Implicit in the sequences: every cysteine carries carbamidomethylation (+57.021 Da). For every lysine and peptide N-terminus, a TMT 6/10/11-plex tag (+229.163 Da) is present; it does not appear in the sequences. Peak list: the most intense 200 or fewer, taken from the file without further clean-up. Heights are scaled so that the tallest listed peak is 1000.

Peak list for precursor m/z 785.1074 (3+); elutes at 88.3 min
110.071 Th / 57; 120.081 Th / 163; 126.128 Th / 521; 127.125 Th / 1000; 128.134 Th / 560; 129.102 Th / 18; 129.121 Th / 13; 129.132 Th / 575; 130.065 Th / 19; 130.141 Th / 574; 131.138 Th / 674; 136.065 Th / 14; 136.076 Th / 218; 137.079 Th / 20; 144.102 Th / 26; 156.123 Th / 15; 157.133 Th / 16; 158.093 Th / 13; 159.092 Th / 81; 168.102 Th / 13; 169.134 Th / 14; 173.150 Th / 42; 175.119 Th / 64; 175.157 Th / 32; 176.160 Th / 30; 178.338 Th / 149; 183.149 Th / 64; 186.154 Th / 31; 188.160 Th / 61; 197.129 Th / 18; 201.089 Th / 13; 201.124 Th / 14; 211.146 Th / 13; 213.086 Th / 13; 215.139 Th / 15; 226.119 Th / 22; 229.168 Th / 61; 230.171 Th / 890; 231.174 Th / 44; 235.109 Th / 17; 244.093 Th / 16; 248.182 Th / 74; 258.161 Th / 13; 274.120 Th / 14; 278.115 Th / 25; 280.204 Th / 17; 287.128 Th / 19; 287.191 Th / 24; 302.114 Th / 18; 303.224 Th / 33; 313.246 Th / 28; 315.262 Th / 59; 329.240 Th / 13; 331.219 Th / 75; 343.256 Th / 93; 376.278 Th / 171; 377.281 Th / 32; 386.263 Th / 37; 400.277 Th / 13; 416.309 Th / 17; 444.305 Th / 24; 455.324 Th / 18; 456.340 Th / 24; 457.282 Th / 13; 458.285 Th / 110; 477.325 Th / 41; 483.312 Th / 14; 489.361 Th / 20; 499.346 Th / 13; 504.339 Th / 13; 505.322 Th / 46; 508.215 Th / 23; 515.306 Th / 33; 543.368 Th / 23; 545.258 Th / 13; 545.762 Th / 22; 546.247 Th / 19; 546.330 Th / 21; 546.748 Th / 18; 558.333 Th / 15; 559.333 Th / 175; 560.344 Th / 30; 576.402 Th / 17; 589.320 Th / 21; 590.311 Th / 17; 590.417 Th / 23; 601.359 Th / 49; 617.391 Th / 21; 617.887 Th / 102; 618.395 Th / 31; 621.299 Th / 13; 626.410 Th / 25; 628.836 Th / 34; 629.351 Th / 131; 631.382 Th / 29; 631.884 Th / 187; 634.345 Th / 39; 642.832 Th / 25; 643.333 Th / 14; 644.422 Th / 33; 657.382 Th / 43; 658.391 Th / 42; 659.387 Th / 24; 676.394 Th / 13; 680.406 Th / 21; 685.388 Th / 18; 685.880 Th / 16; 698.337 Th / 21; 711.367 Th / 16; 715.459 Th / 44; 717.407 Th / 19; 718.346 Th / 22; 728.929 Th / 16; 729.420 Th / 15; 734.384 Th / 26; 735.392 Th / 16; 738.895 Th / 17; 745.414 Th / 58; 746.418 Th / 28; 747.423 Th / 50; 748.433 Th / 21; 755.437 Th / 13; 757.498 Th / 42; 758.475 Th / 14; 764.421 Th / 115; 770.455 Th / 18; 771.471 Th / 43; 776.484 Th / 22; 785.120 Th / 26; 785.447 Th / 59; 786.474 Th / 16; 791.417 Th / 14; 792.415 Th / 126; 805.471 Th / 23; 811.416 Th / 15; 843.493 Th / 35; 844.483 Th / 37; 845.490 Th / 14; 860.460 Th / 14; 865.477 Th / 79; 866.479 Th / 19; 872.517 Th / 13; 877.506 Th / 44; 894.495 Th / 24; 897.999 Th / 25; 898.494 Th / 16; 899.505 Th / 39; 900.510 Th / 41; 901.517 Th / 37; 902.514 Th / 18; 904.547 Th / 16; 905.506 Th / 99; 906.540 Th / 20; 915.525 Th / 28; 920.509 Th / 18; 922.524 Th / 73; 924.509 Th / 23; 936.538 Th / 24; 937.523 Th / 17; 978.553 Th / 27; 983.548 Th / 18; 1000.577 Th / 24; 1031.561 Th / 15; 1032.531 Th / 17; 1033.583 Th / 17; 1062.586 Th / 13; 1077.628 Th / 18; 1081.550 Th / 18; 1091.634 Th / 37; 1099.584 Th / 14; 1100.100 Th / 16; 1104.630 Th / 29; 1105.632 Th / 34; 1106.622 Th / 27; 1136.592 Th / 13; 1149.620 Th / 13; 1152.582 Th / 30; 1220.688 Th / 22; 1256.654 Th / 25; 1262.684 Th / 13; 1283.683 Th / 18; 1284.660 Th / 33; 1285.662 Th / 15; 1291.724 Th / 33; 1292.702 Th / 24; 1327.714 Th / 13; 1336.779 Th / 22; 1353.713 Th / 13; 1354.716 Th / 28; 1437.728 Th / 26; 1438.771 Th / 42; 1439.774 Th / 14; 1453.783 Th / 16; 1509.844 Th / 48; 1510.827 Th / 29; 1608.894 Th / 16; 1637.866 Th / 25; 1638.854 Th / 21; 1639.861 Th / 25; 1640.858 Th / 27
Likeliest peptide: unknown
Observed mass: 2352.300 Da

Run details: Material from Homo sapiens was analysed. Experimental condition: material: lower extremity artery. Enzyme used for proteolysis: trypsin. Fragmentation by HCD; spectra measured on TripleTOF 5600.